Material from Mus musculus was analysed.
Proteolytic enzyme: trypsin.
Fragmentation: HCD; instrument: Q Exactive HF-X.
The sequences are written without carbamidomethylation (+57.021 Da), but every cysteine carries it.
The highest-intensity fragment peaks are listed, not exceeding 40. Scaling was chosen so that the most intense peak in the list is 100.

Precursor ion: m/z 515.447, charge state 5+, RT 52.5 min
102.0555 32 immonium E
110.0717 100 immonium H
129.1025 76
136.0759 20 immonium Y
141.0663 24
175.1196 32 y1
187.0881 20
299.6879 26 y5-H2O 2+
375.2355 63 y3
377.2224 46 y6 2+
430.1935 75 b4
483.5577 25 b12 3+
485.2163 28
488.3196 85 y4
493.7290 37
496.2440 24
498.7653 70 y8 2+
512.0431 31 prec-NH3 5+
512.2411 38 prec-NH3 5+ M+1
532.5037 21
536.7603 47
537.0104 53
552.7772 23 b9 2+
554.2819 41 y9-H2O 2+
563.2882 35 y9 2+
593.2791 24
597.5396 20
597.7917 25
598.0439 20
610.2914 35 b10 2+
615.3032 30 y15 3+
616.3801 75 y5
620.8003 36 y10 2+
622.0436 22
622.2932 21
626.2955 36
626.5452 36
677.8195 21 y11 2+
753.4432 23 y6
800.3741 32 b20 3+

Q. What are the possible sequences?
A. ADKDYHFKVDNDENEHQLSLR (confidence 0.99)